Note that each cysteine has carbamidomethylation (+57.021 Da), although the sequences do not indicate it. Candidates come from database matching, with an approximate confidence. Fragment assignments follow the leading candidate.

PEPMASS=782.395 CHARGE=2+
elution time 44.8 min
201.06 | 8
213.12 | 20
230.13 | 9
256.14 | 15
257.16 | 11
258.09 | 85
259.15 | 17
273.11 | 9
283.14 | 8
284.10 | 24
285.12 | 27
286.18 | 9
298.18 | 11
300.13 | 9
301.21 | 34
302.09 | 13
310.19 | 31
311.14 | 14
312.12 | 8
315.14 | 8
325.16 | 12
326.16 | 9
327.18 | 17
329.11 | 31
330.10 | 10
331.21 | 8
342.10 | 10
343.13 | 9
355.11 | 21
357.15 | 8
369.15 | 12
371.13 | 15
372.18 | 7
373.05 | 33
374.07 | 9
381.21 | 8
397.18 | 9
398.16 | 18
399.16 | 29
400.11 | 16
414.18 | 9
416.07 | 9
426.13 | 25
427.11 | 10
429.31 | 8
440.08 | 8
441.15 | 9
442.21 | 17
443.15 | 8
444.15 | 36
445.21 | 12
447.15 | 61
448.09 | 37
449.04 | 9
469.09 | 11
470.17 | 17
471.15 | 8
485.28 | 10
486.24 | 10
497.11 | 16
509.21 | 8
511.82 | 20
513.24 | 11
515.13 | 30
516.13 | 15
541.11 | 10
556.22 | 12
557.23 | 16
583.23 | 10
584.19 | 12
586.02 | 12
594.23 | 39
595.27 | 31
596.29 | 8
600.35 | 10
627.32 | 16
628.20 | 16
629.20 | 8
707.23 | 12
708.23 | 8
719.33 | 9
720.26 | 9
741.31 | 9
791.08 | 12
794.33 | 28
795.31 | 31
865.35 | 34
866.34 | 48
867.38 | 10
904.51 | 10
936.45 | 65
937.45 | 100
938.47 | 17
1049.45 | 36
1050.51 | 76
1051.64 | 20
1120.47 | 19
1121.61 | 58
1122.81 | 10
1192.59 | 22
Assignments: 310.19 y2, 447.15 y3, 594.23 y4, 707.23 y5, 794.33 y6, 865.35 y7, 936.45 y8, 1049.45 y9, 1120.47 y10, 258.09 b3, 373.05 b4, 444.15 b5, 515.13 b6, 355.11 b4-18, 426.13 b5-18, 497.11 b6-18, 230.13 a3, 416.07 a5, 374.07 b4 M+1, 445.21 b5 M+1
Suggested sequence: GEADAALAASIFHYK
Reliability: near certain, 99%
Could also be: none close
Calculated monoisotopic mass: 1562.7729 Da
Matched intensity: 32%
Bonds covered: 11 of 14
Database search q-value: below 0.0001
Protein: Imidazole glycerol phosphate synthase subunit HisF (hisF, O34727)
Taxon: Bacillus subtilis
Residues the ladder does not order: G1-A3, Y14-K15

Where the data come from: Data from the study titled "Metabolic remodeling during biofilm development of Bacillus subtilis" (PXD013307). The sample originates from Bacillus subtilis subsp. subtilis NCIB 3610 = ATCC 6051 = DSM 10. Recorded for this sample: strain: NCIB 3610; material: pellicle biofilm cells; time: 28 h. The sample was digested using trypsin. The peptide ions were fragmented by HCD. The fragment scans are low resolution (about ±0.5 m/z).